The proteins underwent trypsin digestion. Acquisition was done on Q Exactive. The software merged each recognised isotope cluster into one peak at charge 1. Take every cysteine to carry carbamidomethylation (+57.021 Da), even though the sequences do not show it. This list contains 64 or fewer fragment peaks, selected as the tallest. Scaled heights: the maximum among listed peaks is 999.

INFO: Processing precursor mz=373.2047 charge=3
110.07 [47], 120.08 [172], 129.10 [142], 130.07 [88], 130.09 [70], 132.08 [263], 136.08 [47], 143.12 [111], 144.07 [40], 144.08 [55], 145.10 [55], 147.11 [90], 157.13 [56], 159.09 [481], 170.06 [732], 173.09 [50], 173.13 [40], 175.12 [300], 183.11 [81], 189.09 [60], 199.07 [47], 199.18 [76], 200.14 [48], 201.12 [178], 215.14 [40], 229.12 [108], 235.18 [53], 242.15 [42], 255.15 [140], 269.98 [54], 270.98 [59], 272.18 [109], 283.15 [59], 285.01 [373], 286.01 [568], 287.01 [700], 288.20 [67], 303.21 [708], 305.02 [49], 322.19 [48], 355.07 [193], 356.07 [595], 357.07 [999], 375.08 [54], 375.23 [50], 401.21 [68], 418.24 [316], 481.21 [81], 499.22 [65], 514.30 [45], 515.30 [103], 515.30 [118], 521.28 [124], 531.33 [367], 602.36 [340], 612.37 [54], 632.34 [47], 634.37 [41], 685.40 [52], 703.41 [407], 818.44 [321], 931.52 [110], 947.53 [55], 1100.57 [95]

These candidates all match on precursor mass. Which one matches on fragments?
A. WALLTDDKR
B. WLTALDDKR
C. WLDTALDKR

C.

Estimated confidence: 99%
Interpreted peaks:
y1 +R: 175.12
y2 +K: 303.21
y3 +D: 418.24
y4 +L: 531.33
y5 +A: 602.36
y6 +T: 703.41
y7 +D: 818.44
y8 +L: 931.52
y3-NH3: 401.21
y4-NH3: 514.30
y6-H2O: 685.40
a2: 272.18
Imm-W: 159.09